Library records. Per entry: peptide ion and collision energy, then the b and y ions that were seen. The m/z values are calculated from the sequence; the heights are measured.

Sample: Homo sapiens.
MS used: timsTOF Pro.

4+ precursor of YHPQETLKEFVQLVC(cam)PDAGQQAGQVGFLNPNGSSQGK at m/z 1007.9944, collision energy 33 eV
301.1295	49	b2
332.1928	78	y3
387.6907	23	y8++
419.2249	42	y4
444.7121	66	y9++
506.2569	38	y5
563.2784	32	y6
574.7884	35	y11++
603.2991	51	y12++
637.3142	36	b10++
652.8333	68	y13++
655.2834	28	b5
677.3213	33	y7
686.8484	51	b11++
745.3734	41	y15++
756.3311	37	b6
774.3741	100	y8
780.8919	51	y16++
844.9212	48	y17++
856.9540	49	b14++
869.4152	47	b7
888.4170	56	y9
936.9693	53	b15++
937.4612	43	y19++
985.4957	32	b16++
1001.5010	50	y10
1030.4932	36	y21++
1078.5277	34	b18++
1079.0197	20	y22++
1107.0385	11	b19++
1148.5695	5	y11
1159.0349	34	y23++
1171.0677	41	b20++
1205.5909	74	y12
1208.5691	24	y24++
1235.0970	40	b21++
1270.6156	39	b22++
1273.6212	32	b10
1363.1556	34	b24++
1441.2006	58	b26++
1560.7765	10	y16
1571.2767	24	b28++

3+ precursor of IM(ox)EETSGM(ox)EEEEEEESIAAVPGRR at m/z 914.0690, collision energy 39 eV
261.1267	49	b2
390.1693	64	b3
485.2943	68	y4
519.2119	49	b4
592.8228	100	y11++
620.2596	47	b5
655.3998	41	y6
721.8654	25	y13++
786.3867	66	y14++
850.9080	46	y15++
911.3485	59	b8
915.4292	61	y16++
926.5530	49	y9
988.9469	59	y17++
1017.4576	53	y18++
1060.9736	47	y19++
1111.4976	85	y20++
1240.5402	85	y22++
1283.5439	17	b23++
1314.0579	30	y23++

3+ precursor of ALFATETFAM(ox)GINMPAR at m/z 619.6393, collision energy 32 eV
332.1969	100	b3
343.2088	40	y3
474.2493	51	y4
588.2922	48	y5
701.3763	32	y6
734.3719	37	b7
758.3978	15	y7
976.4703	29	y9
1156.5343	29	b11
1224.5864	31	y11

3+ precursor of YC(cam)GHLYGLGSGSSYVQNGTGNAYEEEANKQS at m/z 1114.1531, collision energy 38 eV
234.1084	43	y2
362.2034	74	y3
476.2463	59	y4
547.2834	71	y5
626.7744	73	b12++
631.2657	71	b5
670.2904	72	y12++
676.3260	68	y6
751.8221	61	b14++
794.3290	8	b6
801.3563	59	b15++
805.3687	38	y7
851.3505	42	b7
865.3856	60	b16++
870.3770	8	y16++
919.9112	49	y17++
922.4070	60	b17++
934.4113	33	y8
964.4346	49	b8
1001.4429	31	y18++
1021.4560	52	b9
1044.9589	33	y19++
1086.9738	100	b21++
1088.4749	61	y20++
1097.4746	37	y9
1108.4880	22	b10
1116.9856	8	y21++
1160.5016	8	y22++
1168.5117	75	y10
1204.0240	8	b23++
1268.5453	88	b24++
1339.5736	63	y12

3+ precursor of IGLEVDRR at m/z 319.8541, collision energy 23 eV
273.1613	61	y4++
331.2201	56	y2
337.6826	52	y5++
394.2247	72	y6++
422.7354	100	y7++
446.2470	46	y3
545.3154	46	y4
674.3580	34	y5

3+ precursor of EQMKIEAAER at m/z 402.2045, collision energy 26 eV
304.1616	67	y2
375.1987	97	y3
408.7323	63	y7++
446.2358	88	y4
575.2784	100	y5
630.3279	72	b5
688.3624	75	y6

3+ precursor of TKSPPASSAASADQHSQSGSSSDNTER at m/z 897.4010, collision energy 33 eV
511.2875	52	b5
519.2521	58	y4
896.8701	78	y17++
898.4139	100	b19++
952.3967	45	y9
1039.4287	33	y10

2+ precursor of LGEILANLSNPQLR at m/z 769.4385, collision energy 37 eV
288.2030	34	y2
300.1554	74	b3
413.2395	5	b4
513.3143	70	y4
526.3235	56	b5
597.3607	29	b6
627.3573	77	y5
711.4036	40	b7
714.3893	100	y6
824.4876	49	b8
827.4734	59	y7
911.5197	32	b9
941.5163	84	y8
1012.5534	36	y9
1025.5626	19	b10
1122.6154	5	b11
1125.6375	24	y10
1238.7216	27	y11
1363.7579	11	b13

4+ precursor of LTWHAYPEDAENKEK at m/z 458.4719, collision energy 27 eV
276.1554	53	y2
359.6901	85	y6++
386.6925	100	b6++
518.2933	67	y4
530.2513	59	y9++
557.2537	49	b9++
609.3143	44	b5
647.3359	46	y5
715.8309	56	y12++
718.3730	74	y6
772.3777	55	b6
833.4000	31	y7
962.4425	41	y8
998.4730	17	b8
1059.4952	8	y9

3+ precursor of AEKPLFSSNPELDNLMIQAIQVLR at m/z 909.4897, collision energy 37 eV
288.2030	90	y2
387.2714	69	y3
515.3300	67	y4
539.3188	69	b5
686.3872	93	b6
699.4512	70	y6
827.5098	93	y7
828.4174	80	b15++
876.9875	88	y15++
893.9376	70	b16++
940.5938	50	y8
1014.5090	100	b18++
1050.0275	99	b19++
1071.6343	86	y9
1094.5752	21	y19++